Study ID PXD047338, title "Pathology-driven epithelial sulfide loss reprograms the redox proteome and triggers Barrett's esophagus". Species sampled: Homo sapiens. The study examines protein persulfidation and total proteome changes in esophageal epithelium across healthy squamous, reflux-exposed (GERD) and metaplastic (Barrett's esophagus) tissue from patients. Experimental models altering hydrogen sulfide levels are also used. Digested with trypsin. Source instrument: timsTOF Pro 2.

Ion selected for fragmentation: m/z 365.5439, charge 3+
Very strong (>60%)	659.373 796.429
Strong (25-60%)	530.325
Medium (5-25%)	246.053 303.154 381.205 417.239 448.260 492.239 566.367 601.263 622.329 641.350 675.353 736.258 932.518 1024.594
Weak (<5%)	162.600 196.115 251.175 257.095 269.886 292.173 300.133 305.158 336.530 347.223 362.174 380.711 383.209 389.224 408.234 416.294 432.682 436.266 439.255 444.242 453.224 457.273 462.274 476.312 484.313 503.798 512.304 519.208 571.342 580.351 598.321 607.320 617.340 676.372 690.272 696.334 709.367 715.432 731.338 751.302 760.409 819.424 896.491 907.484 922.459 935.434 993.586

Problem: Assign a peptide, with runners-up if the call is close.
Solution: AKVHELIER, 0.99

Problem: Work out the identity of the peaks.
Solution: 417.239 = y3 | 530.325 = y4 | 659.373 = y5 | 796.429 = y6 | 448.260 = y7^2 | 512.304 = y8^2 | 436.266 = b4 | 641.350 = y5-H2O | 439.255 = y7-H2O^2

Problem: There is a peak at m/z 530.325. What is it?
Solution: The identity of the m/z 530.325 peak is y4: the last 4 residues (LIER), charge 1+.

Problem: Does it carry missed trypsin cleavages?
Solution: Missed cleavages: 1; C-terminal to K2.